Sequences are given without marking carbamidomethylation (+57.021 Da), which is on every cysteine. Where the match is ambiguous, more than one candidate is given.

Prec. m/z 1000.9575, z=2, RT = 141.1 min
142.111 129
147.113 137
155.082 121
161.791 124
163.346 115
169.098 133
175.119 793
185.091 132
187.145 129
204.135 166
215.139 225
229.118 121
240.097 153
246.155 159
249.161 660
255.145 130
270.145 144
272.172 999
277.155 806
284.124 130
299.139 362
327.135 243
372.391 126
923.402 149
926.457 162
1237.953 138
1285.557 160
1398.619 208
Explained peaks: 175.119 is y1, 272.172 is y2, 926.457 is y8, 1285.557 is y11, 1398.619 is y12, 277.155 is b2, 255.145 is y2-17, 249.161 is a2, 299.139 is int(YY-28), 327.135 is int(YY)
ID: LYYYLEDDSMHVAEPR - 0.85; else none of these - 0.15
Precursor mass error: +0.9 ppm
Matched intensity: 64%
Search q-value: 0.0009
Peptide ends: one end was not made by the enzyme
Order not fixed by the main ion series: L1-Y2, E6-D8, S9-E14

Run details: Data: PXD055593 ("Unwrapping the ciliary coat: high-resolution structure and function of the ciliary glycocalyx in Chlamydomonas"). The sample originates from Chlamydomonas reinhardtii. Recorded for this sample: strain: M32; genotype: wild type; material: isolated cilia. Digestion protease: trypsin. Mass spectrometer Q Exactive HF, fragmentation HCD.